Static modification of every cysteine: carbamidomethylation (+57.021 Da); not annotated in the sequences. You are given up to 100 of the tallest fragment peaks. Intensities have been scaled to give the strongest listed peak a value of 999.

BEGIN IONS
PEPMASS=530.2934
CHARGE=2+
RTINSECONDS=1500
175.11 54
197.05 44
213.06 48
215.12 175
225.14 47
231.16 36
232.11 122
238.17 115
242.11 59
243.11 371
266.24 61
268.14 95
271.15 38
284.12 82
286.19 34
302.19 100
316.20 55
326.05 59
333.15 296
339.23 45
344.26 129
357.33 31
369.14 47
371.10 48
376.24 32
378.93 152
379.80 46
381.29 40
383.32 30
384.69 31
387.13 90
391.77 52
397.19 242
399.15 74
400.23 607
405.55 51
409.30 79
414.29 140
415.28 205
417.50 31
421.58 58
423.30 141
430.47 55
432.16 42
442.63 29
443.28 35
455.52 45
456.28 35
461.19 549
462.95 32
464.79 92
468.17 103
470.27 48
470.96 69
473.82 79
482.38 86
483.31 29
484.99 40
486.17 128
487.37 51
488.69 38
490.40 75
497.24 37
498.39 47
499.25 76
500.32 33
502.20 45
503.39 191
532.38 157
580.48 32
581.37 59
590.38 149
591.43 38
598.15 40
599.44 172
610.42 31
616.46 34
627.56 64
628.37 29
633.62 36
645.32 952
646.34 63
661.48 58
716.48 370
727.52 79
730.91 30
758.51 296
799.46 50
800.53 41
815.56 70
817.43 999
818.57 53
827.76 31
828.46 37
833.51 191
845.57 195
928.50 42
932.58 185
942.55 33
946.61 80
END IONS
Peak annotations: 175.11 = y1, 215.12 = a2 or y2-NH3, 225.14 = b2-H2O, 232.11 = y2, 243.11 = b2, 333.15 = y3, 344.26 = b3, 387.13 = a4, 397.19 = b4-H2O, 400.23 = y8-H2O 2+, 415.28 = b4, 461.19 = y4, 532.38 = y5, 581.37 = b6-H2O, 599.44 = b6, 645.32 = y6, 646.34 = y6 13C, 716.48 = y7, 799.46 = y8-H2O, 817.43 = y8, 818.57 = y8 13C, 828.46 = b8, 928.50 = y9-H2O, 946.61 = y9
Call: IQ(+0.98)TALAQTGR [99%]
PTMs: deamidation on Q2
Formula: C44H78N14O16
Theoretical neutral mass: 1058.5720 Da
Error: +0.2 ppm
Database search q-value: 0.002

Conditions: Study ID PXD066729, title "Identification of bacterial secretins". The study identifies the proteins forming slime-secreting nozzle structures in gliding myxobacteria and cyanobacteria. Nozzle-enriched fractions from cell envelopes of Myxococcus xanthus and several filamentous cyanobacteria were purified by density gradients and analysed by mass spectrometry to identify PilQ/GspD family secretins. Conditions of this sample: organism: Microcoleus autumnalis (Phormidium autumnale); material: cell envelope. enzyme=trypsin. How were the spectra acquired? On LTQ Orbitrap Elite, using CID. Fragment masses are of low resolution, good to about 0.5 m/z.